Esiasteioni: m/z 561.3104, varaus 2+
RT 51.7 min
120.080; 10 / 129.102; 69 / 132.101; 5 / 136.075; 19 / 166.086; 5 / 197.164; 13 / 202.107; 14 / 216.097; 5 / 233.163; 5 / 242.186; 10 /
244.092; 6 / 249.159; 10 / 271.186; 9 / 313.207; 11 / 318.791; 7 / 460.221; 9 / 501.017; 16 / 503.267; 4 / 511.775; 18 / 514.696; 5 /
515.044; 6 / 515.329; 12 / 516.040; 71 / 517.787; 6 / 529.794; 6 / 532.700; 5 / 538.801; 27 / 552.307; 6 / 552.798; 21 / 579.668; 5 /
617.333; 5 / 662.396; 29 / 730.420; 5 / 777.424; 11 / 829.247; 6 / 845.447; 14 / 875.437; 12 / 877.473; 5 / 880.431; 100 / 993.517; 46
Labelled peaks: y5 = 515.329, y6 = 662.396, y7 = 777.424, y8 = 880.431, y9 = 993.517, b2 = 242.186, b4 = 460.221, precursor-18^2 = 552.307, precursor-17^2 = 552.798, immonium F = 120.080
Top hit: KICDFGLARV (99%)
PTMs: none; Theoretical neutral mass: 1120.6063 Da; Precursor error: -0.0 ppm; Share of listed intensity explained: 39%; Bonds covered: 5 of 9; Measured neutral mass: 1120.606 Da

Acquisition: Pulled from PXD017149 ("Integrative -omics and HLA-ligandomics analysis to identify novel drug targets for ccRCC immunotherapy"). The sample derives from Homo sapiens. Experimental condition: material: tumor tissue; clinical group: clear cell renal cell carcinoma; extract: HLA class I peptides (W6/32 immunoprecipitation). Digestion enzyme: none used. Instrument: LTQ Orbitrap; fragmentation: HCD.